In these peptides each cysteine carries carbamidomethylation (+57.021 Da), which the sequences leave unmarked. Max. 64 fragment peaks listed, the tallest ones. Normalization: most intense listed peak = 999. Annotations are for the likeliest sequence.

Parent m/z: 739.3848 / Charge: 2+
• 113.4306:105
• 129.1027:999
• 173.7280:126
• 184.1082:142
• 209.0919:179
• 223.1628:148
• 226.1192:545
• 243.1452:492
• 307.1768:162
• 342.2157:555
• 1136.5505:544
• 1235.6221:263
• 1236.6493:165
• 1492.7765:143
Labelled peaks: b2-NH3 = 226.1192 | b2 = 243.1452 | b3 = 342.2157 | y11 = 1136.5505 | y12 = 1235.6221
Top hit: NKVETSNSITSAAR (prob. 60%)

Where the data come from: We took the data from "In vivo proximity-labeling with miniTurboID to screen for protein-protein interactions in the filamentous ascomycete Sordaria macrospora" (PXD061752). The specimen is from Sordaria macrospora. Proximity labeling (BioID) with a smaller miniTurboID biotin ligase was tested in the filamentous fungus Sordaria macrospora, using the STRIPAK interactor SCI1 as bait. Strains expressing SCI1-TurboID, SCI1-miniTurboID (complementing a sci1 deletion) or free TurboID (control) were grown in three biological replicates, and biotinylated proteins were enriched and identified by label-free LC-MS. The sample: material: mycelium, biotin affinity-enriched proteins; medium: Biomalt maize medium. Peptides were generated by digestion with trypsin. Data were collected on Q Exactive HF. Fragments with a clear isotope pattern were recalculated as singly charged ions.